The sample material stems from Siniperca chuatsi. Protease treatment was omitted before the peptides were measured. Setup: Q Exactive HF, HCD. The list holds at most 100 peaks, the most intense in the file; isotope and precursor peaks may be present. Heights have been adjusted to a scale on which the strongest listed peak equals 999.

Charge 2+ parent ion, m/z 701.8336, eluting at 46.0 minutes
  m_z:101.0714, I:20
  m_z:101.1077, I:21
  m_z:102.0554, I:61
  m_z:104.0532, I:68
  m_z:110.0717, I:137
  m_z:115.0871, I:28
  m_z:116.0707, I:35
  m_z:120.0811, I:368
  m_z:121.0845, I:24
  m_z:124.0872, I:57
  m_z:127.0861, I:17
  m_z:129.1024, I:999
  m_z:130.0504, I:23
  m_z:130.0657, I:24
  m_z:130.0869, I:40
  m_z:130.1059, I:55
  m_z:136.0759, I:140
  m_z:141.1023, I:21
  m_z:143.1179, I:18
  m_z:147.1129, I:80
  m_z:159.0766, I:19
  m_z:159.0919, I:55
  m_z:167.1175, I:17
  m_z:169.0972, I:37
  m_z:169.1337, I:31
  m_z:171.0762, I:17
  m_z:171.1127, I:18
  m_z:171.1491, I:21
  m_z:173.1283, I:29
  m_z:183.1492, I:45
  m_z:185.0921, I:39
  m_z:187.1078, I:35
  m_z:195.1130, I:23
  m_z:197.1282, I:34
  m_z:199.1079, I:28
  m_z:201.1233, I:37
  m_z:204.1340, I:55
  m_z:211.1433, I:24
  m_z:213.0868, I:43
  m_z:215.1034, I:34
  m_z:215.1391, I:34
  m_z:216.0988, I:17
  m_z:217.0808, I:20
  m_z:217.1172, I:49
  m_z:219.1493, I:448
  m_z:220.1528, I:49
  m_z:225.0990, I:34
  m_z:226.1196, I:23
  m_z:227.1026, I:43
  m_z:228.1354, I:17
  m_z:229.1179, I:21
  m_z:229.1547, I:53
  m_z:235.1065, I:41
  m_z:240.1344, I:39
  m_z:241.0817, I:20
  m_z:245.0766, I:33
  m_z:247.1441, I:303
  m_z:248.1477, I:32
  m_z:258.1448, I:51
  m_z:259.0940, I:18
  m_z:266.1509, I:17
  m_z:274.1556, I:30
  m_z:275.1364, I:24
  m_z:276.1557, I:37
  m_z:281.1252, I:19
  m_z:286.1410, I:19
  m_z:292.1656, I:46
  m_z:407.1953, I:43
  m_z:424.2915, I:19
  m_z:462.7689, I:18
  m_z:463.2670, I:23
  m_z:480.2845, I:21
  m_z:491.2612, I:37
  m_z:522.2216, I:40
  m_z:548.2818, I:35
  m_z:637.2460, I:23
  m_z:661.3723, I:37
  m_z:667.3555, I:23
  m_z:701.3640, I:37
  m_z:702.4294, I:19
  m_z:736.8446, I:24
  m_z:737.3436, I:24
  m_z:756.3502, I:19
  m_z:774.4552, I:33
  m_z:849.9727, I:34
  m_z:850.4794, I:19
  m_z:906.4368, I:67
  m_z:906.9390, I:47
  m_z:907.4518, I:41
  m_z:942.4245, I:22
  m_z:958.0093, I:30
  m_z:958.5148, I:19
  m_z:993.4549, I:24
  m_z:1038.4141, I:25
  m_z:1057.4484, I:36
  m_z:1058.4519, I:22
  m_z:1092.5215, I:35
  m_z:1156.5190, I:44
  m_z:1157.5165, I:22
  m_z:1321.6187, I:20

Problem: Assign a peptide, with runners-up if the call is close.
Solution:
#1 FVVDADEM(ox)YLKG [0.99]

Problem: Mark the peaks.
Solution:
y2 204.13
y4 480.28
y6 756.35
y8 942.42
y9 1057.45
y10 1156.52
b2 247.14
y2-NH3 187.11
y9-CH4SO 993.45
y10-CH4SO 1092.52
a2 219.15
int. VDA 286.14
Imm-K 101.11
Imm-E 102.06
Imm-M 104.05
Imm-F 120.08
Imm-Y 136.08
Imm-F iso1 121.08
a2 iso1 220.15
b2 iso1 248.15
y9 iso1 1058.45
y10 iso1 1157.52

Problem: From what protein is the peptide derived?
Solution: Fast skeletal muscle myosin heavy chain isoform 2 (G0YU49), residues 39 to 50; it is shared, with other genes numbering 4.

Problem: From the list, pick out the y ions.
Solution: y2, y4, y6, y8, y9 and y10.